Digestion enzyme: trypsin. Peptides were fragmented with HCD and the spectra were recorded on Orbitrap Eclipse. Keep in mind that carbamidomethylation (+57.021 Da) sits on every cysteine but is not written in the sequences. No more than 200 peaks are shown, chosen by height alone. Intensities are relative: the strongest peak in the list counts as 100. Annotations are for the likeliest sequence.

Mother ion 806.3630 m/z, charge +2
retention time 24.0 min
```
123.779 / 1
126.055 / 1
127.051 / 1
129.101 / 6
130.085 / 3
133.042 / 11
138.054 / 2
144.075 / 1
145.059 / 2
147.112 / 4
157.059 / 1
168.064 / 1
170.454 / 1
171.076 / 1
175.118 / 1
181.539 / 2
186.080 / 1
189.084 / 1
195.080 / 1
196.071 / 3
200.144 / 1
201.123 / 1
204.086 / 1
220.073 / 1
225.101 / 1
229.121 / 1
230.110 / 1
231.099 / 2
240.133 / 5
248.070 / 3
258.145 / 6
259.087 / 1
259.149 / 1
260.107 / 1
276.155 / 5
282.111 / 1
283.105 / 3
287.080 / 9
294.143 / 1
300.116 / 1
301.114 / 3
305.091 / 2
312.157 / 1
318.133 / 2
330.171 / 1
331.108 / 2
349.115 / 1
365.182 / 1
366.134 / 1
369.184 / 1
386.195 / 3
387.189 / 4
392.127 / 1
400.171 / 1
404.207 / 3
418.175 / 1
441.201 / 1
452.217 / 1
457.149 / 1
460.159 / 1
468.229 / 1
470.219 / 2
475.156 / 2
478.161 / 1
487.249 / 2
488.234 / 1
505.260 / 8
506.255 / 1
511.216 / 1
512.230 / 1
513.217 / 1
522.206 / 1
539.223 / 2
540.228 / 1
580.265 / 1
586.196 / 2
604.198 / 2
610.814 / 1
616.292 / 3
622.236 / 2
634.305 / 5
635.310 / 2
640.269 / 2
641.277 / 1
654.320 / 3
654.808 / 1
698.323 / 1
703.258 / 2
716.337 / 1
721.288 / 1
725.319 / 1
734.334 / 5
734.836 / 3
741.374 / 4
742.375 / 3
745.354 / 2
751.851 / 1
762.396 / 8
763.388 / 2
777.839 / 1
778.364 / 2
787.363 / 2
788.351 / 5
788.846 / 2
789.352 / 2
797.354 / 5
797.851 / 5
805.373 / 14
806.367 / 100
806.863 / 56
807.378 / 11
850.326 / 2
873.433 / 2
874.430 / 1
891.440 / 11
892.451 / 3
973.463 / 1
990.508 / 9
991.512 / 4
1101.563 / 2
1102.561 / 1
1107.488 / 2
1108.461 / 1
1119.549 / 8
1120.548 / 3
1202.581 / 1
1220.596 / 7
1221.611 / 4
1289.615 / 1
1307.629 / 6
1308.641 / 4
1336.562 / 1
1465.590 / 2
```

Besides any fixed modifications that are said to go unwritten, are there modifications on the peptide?
The answer is no.

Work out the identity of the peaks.
ion	m/z
y1	147.112
y2	276.155
y3	404.207
y4	505.260
y5	634.305
y6	762.396
y7	891.440
y8	990.508
y9	1119.549
y10	1220.596
y11	1307.629
y11 2+	654.320
y12 2+	734.334
y13 2+	777.839
b2	145.059
b3	305.091
b4	392.127
b7	721.288
b8	850.326
b12	1336.562
b13	1465.590
y1-H2O	129.101
y1-NH3	130.085
y2-H2O	258.145
y3-NH3	387.189
y4-H2O	487.249
y4-NH3	488.234
y5-H2O	616.292
y7-H2O	873.433
y10-H2O	1202.581
y11-H2O	1289.615
y12-H2O 2+	725.319
b2-H2O	127.051
b3-H2O	287.080
b5-H2O	475.156
b6-H2O	604.198
b7-H2O	703.258
prec-H2O 2+	797.354
int. SC-CO	220.073
int. TE	231.099
int. SC	248.070
int. CST-H2O	331.108
int. CST	349.115
int. CSTE	478.161
immonium C(cam)	133.042
y2-H2O isotope	259.149
y5 isotope	635.310
y12 2+ isotope	734.836
prec-H2O 2+ isotope	797.851
y7-H2O isotope	874.430
y7 isotope	892.451
y8 isotope	991.512
y9 isotope	1120.548
y11 isotope	1308.641

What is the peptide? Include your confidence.
- GSCSTEVEKETQEK, 99%